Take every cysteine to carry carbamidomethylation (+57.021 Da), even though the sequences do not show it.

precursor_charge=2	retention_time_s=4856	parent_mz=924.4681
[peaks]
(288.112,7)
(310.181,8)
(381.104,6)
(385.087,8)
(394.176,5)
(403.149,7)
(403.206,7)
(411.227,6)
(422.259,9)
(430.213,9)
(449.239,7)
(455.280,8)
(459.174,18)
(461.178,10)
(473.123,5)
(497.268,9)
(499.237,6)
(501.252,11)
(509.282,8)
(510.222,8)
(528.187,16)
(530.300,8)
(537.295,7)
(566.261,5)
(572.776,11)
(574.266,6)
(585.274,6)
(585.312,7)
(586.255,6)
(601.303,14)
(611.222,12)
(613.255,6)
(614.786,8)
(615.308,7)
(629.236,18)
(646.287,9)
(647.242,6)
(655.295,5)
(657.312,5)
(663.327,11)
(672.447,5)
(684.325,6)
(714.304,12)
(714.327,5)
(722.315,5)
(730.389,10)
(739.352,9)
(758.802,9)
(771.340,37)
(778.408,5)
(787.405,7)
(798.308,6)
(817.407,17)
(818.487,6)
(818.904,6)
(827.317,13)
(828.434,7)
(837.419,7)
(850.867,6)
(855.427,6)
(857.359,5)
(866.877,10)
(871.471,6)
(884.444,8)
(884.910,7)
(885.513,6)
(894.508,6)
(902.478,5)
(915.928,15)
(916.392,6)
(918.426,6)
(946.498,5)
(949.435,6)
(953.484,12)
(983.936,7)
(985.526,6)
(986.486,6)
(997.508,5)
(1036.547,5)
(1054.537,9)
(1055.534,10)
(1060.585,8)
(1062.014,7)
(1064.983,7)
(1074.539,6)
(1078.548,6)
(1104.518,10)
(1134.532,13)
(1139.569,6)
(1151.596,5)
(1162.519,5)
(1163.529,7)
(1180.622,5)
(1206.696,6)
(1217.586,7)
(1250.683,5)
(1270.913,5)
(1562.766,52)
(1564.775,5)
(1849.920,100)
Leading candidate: TIAPFTYGILGGFDYGR (prob. 99%)
Error: -2.0 ppm; Backbone bonds with an ion: 11 of 16; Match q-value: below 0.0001; Species: Flavobacterium johnsoniae; Observed mass: 1846.922 Da
Peaks accounted for: 510.222 (y4); 530.300 (b5); 657.312 (y5); 714.327 (y6); 771.340 (y7); 817.407 (y15 2+); 884.444 (y8); 946.498 (b9-H2O); 997.508 (y9); 1054.537 (y10); 1055.534 (y10 13C); 1217.586 (y11); 1562.766 (y14)

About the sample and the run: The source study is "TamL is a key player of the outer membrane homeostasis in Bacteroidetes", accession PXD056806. The sample derives from Flavobacterium johnsoniae. Cleaved with trypsin. Instrument for these spectra: timsTOF Pro.